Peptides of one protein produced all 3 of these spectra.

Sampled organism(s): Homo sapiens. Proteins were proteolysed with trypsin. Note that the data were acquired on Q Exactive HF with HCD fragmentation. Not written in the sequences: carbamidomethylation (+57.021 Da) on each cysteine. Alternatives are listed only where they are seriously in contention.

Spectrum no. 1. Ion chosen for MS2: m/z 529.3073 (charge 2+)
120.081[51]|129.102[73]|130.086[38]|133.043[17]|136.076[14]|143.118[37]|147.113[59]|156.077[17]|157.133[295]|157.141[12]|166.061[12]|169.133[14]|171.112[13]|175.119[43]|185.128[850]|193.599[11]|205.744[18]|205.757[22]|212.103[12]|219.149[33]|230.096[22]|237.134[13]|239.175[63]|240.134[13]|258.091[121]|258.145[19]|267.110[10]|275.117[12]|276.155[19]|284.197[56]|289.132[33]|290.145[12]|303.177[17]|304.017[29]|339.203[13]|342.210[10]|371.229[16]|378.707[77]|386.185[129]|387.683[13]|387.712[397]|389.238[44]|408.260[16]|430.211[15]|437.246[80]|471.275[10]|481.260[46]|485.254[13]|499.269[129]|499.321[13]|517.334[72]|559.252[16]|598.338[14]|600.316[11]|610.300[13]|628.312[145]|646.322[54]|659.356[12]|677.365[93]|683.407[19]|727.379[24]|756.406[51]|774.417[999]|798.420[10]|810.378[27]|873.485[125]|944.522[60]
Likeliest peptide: LAVPCKLEK
P(correct): 0.99
Marked peaks:
- 129.102: y1-H2O
- 130.086: y1-NH3
- 133.043: imm C(cam)
- 143.118: int. AV-CO
- 147.113: y1
- 157.133: a2
- 171.112: int. AV
- 185.128: b2
- 230.096: int. PC-CO
- 258.091: int. PC
- 258.145: y2-H2O
- 276.155: y2
- 284.197: b3
- 289.132: int. CK
- 371.229: y3-H2O
- 378.707: y6-H2O++
- 386.185: int. PCK
- 387.712: y6++
- 389.238: y3
- 437.246: y7++
- 485.254: int. VPCK
- 499.269: int. PCKL
- 499.321: y4-H2O
- 517.334: y4
- 628.312: int. PCKLE
- 659.356: y5-H2O
- 677.365: y5
- 756.406: y6-H2O
- 774.417: y6
- 873.485: y7
- 944.522: y8

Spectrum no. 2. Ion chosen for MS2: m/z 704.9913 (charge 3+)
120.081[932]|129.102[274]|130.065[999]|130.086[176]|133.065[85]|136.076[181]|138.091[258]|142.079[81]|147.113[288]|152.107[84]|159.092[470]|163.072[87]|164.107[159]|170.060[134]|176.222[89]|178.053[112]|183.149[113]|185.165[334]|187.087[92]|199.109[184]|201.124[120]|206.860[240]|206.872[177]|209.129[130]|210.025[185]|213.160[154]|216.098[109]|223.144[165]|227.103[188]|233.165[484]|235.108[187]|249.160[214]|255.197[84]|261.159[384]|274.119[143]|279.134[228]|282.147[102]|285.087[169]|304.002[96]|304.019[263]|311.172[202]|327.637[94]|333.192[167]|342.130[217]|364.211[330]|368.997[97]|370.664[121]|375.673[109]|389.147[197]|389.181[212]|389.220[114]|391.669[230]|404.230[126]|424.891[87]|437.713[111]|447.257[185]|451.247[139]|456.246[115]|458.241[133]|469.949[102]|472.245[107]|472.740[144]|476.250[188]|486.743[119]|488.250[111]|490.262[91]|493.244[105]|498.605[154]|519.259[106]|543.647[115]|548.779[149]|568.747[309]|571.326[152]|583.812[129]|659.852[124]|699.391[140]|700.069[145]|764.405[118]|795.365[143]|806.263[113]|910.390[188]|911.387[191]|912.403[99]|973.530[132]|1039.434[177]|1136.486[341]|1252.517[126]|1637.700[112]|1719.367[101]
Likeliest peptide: FLQSISWDPEDFEDAWK
P(correct): 0.99
Marked peaks:
- 120.081: imm F
- 129.102: y1-H2O
- 130.086: y1-NH3
- 147.113: y1
- 159.092: imm W
- 233.165: a2
- 261.159: b2
- 333.192: y2
- 342.130: int. DPE
- 389.147: int. SWD
- 389.181: y6-H2O++
- 389.220: b3
- 404.230: y3
- 458.241: b4-H2O
- 476.250: b4
- 519.259: y4
- 568.747: y9++
- 571.326: b5-H2O
- 795.365: y6
- 910.390: y7
- 911.387: y7 isotope
- 1039.434: y8
- 1136.486: y9
- 1637.700: y13

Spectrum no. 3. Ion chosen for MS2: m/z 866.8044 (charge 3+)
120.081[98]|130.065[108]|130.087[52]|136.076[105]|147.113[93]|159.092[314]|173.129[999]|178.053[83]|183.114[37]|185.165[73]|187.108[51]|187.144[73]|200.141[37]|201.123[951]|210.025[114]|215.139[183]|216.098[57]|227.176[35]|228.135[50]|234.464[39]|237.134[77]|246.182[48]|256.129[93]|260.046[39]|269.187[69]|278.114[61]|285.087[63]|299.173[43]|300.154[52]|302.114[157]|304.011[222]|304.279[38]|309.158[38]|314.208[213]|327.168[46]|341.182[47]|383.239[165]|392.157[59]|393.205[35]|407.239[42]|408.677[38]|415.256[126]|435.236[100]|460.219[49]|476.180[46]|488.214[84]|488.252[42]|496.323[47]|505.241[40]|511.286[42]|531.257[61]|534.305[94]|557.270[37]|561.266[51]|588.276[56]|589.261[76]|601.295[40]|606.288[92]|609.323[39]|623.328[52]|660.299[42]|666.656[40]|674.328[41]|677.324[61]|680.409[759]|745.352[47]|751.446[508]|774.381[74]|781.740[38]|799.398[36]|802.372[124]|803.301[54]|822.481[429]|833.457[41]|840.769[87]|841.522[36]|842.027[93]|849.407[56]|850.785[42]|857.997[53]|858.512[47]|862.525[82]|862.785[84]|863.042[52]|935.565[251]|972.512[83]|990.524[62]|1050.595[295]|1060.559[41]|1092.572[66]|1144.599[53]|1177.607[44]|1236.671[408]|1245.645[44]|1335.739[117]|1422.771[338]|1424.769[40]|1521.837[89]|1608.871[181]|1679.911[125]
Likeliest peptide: SLLTGGYNLASVSVWDLAAPSLHVK
P(correct): 0.99
Marked peaks:
- 130.087: y1-NH3
- 136.076: imm Y
- 147.113: y1
- 159.092: imm W
- 173.129: a2
- 183.114: b2-H2O
- 187.108: int. SV
- 187.144: int. LT-CO
- 200.141: int. NL-CO
- 201.123: b2
- 215.139: int. LT
- 216.098: int. TGG
- 227.176: int. LL
- 228.135: int. NL
- 237.134: int. HV
- 246.182: y2
- 256.129: int. APS
- 278.114: int. YN
- 299.173: int. NLA
- 300.154: int. DLA
- 302.114: int. WD
- 314.208: b3
- 327.168: int. AAPS
- 383.239: y3
- 392.157: int. GGYN
- 415.256: b4
- 435.236: int. PSLH
- 488.214: int. SVWD
- 496.323: y4
- 511.286: b6-H2O
- 534.305: int. PSLHV
- 680.409: y6
- 751.446: y7
- 822.481: y8
- 935.565: y9
- 972.512: b10-H2O
- 990.524: b10
- 1050.595: y10
- 1092.572: y21++
- 1236.671: y11
- 1245.645: b13-H2O
- 1335.739: y12
- 1422.771: y13
- 1521.837: y14
- 1608.871: y15
- 1679.911: y16

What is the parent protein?
Transducin-like enhancer protein 6 (TLE6, Q9H808).

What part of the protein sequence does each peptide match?
FLQSISWDPEDFEDAWK (243-259), LAVPCKLEK (271-279), SLLTGGYNLASVSVWDLAAPSLHVK (348-372).

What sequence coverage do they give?
51 of the 572 residues, or 9%.